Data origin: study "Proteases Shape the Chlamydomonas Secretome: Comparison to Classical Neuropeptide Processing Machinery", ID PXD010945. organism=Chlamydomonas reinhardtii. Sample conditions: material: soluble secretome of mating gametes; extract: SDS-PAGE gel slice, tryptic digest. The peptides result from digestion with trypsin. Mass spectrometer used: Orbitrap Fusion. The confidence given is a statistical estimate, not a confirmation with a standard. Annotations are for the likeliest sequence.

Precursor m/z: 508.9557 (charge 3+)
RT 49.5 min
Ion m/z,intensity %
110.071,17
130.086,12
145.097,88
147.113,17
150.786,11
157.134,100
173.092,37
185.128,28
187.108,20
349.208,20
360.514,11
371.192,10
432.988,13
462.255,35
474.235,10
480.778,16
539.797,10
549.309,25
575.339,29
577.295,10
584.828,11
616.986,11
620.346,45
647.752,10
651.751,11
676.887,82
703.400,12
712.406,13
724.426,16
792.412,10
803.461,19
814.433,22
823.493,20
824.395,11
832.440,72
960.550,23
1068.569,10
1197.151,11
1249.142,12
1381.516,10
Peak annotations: y1 +K 147.113; y3 +TT 349.208; y6 +YIV 724.426; y7 +V 823.493; y8 +H 960.550; y8 2+ 480.778; y9 2+ +H 549.309; y10 2+ +A 584.828; y11 2+ +A 620.346; y12 2+ +L 676.887; y13 2+ +A 712.406; b2 +TA 173.092; y1-NH3 130.086; y13-H2O 2+ 703.400; a2 145.097; int AL-CO 157.134; int AL 185.128; H immonium 110.071
Peptide: TALAAHHVYIVTTK
How sure: secure
PTMs: none | Calculated mass: 1523.8460 Da | Mass error: -0.5 ppm | Share of listed intensity explained: 61% | Backbone bonds with an ion: 10 of 13 | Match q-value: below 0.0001 | From protein: Haloacid dehalogenase (CHLRE_06g278117v5, A0A2K3DNW2) | Position in protein: 150-163 | Stretches of unproven order: Y9-V11